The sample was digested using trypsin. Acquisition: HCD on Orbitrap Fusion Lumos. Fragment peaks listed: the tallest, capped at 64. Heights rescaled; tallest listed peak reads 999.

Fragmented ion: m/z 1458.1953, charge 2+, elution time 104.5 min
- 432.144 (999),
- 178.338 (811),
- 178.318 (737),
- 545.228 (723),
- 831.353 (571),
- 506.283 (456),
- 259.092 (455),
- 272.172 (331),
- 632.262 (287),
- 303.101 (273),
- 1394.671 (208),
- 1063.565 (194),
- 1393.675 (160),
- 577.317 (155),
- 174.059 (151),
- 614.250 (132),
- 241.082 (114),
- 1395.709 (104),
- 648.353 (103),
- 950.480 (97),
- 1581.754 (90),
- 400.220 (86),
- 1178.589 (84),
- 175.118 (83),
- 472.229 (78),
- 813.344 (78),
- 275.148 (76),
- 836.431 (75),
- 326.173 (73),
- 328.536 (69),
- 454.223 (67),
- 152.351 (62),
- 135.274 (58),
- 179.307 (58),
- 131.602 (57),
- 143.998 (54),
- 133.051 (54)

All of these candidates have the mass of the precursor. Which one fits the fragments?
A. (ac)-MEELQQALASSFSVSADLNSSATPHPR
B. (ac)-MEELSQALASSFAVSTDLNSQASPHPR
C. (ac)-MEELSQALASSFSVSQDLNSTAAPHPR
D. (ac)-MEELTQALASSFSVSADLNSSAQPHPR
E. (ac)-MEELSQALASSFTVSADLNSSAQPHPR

C
Count of matched b and y ions: 7 for A, 9 for B, 16 for C, 7 for D and 9 for E.

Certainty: confident, 99%
Annotation: 175.12 = y1 | 272.17 = y2 | 506.28 = y4 | 577.32 = y5 | 648.35 = y6 | 836.43 = y8 | 950.48 = y9 | 1063.57 = y10 | 1178.59 = y11 | 1393.68 = y13 | 174.06 = b1 | 303.10 = b2 | 432.14 = b3 | 545.23 = b4 | 632.26 = b5 | 831.35 = b7 | 614.25 = b5-H2O | 813.34 = b7-H2O | 241.08 = int(EE-H2O) | 259.09 = int(EE) | 400.22 = int(LSQA) | 1394.67 = y13 iso1